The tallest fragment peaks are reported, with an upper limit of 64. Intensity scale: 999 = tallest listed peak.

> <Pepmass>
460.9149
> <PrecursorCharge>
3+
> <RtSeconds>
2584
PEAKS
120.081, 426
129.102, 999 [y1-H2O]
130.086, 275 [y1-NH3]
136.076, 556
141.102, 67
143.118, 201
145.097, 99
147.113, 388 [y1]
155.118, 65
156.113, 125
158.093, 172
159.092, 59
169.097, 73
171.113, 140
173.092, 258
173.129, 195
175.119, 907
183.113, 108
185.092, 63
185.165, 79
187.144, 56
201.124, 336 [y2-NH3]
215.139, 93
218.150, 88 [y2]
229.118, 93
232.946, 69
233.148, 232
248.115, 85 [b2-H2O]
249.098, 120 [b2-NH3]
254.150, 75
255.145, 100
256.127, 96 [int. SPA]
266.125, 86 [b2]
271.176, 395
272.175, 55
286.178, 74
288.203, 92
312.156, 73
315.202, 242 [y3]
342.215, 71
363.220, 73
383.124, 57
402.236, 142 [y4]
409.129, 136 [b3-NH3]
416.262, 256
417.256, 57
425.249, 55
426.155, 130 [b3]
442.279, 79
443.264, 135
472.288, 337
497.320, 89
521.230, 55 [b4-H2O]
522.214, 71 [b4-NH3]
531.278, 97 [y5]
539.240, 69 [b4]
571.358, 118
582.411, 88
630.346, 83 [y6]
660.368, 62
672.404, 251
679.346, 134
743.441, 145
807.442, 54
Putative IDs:
  QHC[Carbamidomethyl]LVIVESPAK - firm
Mods: carbamidomethylation on C3
Theoretical neutral mass: 1379.7231 Da
Precursor error: -0.2 ppm
Cleavages seen: 9 of 11
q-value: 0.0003
Source protein: DNA topoisomerase 1 (topA, Q73NE5)
Organism: Treponema denticola

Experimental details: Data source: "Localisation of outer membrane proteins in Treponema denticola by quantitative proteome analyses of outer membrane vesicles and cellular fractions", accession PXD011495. The sample was prepared from Treponema denticola ATCC 35405. enzyme=trypsin. Acquired on Q Exactive with HCD.